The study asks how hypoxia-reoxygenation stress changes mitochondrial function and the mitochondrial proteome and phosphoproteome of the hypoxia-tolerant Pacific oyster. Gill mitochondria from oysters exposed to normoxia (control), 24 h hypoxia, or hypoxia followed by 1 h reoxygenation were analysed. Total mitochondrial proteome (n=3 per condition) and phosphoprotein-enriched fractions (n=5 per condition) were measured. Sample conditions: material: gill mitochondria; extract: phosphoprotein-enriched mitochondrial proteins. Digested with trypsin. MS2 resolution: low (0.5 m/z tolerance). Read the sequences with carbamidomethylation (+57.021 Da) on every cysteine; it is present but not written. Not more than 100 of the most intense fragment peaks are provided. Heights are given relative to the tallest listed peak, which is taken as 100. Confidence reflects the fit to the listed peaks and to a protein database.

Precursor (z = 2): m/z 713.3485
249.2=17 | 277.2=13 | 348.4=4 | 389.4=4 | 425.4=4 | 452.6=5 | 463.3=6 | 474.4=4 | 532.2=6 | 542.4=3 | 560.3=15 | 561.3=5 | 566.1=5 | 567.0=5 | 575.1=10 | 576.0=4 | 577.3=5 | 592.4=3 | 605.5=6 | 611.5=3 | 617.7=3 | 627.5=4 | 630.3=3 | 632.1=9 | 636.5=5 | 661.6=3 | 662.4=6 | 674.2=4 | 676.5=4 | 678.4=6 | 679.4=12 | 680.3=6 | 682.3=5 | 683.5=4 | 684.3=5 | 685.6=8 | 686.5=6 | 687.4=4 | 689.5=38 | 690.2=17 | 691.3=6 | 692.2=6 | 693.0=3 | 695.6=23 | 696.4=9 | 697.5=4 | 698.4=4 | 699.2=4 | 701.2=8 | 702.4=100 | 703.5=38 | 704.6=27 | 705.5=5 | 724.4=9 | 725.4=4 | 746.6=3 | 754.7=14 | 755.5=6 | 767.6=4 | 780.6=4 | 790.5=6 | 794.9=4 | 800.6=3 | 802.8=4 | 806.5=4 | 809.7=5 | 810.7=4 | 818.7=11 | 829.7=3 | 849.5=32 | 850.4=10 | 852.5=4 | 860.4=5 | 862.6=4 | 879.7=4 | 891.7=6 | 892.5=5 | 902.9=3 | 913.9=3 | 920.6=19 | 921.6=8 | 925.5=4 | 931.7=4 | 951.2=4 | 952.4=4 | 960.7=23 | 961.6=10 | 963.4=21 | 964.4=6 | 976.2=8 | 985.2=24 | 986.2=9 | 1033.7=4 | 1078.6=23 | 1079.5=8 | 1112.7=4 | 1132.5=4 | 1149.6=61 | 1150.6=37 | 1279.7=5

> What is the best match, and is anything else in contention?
{"YLADNFPSELEK": "99%"}

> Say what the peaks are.
249.2 (a2) | 277.2 (b2) | 348.4 (b3) | 389.4 (y3) | 463.3 (b4) | 560.3 (b5-NH3) | 561.3 (b5-NH3 13C) | 577.3 (b5) | 632.1 (y11(2+)) | 702.4 (y6) | 703.5 (y6 13C) | 724.4 (b6) | 725.4 (b6 13C) | 849.5 (y7) | 850.4 (y7 13C) | 963.4 (y8) | 964.4 (y8 13C) | 1078.6 (y9) | 1079.5 (y9 13C) | 1149.6 (y10) | 1279.7 (b11)

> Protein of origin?
Uncharacterized protein (A0A8W8MUH8), residues 1538 to 1549 (shared; other genes: 1).

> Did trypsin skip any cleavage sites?
The peptide contains none.